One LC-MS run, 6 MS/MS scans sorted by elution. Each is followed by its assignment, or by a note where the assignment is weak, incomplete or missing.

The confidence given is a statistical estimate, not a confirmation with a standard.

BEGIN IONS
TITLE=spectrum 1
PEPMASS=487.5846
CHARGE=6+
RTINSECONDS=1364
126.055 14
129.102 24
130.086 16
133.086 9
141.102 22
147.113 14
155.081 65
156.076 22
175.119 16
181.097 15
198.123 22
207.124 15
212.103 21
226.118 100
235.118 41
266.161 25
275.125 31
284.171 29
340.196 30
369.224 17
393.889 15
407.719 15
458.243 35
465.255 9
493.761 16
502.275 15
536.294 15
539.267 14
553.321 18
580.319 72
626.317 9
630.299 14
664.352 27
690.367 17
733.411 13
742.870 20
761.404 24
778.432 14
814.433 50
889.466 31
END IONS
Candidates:
  PGAPQPRPNAQQPPPHHRPSSQHHHK | 90%
Modified residues: none
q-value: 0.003
Interpreted peaks: 129.10: y1-18, 130.09: y1-17, 147.11: y1, 155.08: b2, 198.12: a3, 226.12: b3, 266.16: y2-18, 284.17: y2, 458.24: b9^2+, 465.26: PRPN internal, 493.76: b10^2+, 536.29: PRPNA internal, 664.35: PRPNAQ internal, 690.37: PQPRPN internal, 742.87: y12^2+

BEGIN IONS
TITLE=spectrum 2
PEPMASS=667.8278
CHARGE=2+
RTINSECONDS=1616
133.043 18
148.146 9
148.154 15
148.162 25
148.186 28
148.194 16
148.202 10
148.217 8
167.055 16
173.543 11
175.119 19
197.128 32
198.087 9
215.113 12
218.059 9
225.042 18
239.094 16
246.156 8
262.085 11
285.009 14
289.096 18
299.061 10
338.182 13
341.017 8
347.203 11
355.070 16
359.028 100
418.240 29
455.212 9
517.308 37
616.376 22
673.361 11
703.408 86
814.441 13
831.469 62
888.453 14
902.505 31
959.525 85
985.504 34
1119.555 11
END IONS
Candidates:
  AGSC(cam)GAQSVVATAR | 99%
Modified residues: carbamidomethylation on C4
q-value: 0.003
Interpreted peaks: 133.04: immonium C(cam), 175.12: y1, 198.09: b3-18, 218.06: C(cam)G internal, 246.16: y2, 289.10: C(cam)GA internal, 347.20: y3, 418.24: y4, 517.31: y5, 616.38: y6, 703.41: y7, 814.44: y8-17, 831.47: y8, 902.51: y9, 959.53: y10, 1119.56: y11

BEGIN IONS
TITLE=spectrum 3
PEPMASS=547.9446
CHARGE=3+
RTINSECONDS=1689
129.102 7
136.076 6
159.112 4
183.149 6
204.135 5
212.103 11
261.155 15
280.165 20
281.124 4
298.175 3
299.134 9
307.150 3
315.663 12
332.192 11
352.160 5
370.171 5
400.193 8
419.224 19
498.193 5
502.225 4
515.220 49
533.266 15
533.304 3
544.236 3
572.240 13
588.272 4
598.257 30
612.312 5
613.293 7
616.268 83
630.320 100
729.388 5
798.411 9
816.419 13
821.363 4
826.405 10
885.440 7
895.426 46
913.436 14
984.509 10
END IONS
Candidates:
  RQDDAPLNVPNSAGGK picked at isotope +3 | 55%
  RQDDAPLN(deam)VPNSAGGK picked at isotope +2 | 35%
The 1 Da shift has two readings: isotope or deamidation.
Interpreted peaks, assuming the first: 129.10: y1-18, 204.14: y2, 212.10: PN internal, 261.16: y3, 281.12: PNS-18 internal, 299.13: PNS internal, 307.15: y7-17^2+, 315.66: y7^2+, 332.19: y4, 370.17: PNSA internal, 400.19: b3, 419.22: y5, 498.19: b4-17, 515.22: b4, 533.27: y6, 612.31: y7-18, 613.29: y7-17, 630.32: y7, 729.39: y8, 826.41: y9-17

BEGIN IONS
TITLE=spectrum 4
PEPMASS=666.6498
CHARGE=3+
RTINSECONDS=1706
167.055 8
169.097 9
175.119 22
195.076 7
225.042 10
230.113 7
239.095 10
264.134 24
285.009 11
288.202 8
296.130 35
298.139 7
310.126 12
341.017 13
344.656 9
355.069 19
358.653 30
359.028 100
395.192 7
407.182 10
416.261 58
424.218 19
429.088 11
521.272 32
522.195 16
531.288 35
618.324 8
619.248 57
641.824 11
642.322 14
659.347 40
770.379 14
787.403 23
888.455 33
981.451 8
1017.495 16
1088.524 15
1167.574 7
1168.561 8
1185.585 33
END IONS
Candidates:
  KES(ph)PPPPPAETQQDGALR | 85%
Modified residues: phosphorylation on S3
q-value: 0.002
Interpreted peaks: 169.10: PA internal, 175.12: y1, 230.11: TQ internal, 288.20: y2, 298.14: PAE internal, 310.13: b5^2+, 358.65: b6^2+, 395.19: PPAE internal, 407.18: b7^2+, 416.26: y4, 424.22: b4-98, 521.27: b5-98, 522.20: b4, 531.29: y5, 618.32: b6-98, 619.25: b5, 641.82: y12^2+, 642.32: y6-17, 659.35: y6, 770.38: y7-17, 787.40: y7, 888.46: y8, 981.45: b9, 1017.50: y9, 1088.52: y10, 1167.57: y11-18, 1168.56: y11-17, 1185.59: y11

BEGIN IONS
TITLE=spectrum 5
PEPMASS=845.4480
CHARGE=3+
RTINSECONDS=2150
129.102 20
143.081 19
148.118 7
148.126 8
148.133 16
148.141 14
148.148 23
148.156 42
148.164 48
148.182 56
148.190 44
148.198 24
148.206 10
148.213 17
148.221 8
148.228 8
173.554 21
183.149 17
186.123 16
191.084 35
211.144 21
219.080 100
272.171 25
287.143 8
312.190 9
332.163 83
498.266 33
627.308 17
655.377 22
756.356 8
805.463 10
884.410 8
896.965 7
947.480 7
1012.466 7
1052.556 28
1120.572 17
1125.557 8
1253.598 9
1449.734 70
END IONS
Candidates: unassigned

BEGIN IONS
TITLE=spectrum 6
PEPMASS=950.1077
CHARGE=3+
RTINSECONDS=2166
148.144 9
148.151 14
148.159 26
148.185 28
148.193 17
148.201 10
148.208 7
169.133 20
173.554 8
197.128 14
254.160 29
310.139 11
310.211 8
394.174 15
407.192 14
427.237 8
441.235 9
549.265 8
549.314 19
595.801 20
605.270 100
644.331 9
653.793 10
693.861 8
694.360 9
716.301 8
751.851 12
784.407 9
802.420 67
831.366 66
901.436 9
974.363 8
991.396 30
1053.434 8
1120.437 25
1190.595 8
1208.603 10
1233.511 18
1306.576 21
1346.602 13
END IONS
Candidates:
  RPPPTPSS(ph)PPPDPVLLEC(cam)PEPNC(cam)SK | 70%
  RPPPTPS(ph)SPPPDPVLLEC(cam)PEPNC(cam)SK | 20%
Same sequence; the site is what is uncertain.
Interpreted peaks, assuming the first: 169.13: PV-28 internal, 197.13: PV internal, 254.16: b2, 310.14: PPD internal, 310.21: PVL internal, 394.17: y3, 407.19: PPPD internal, 549.31: b5, 605.27: y5, 653.79: b12^2+, 716.30: y6-18, 751.85: b14^2+, 802.42: b8-98, 831.37: y7, 974.36: y8-17, 991.40: y8, 1120.44: y9, 1208.60: b12-98, 1233.51: y10, 1306.58: b12, 1346.60: y11

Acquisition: The protease used was trypsin. The instrument used was Orbitrap Fusion.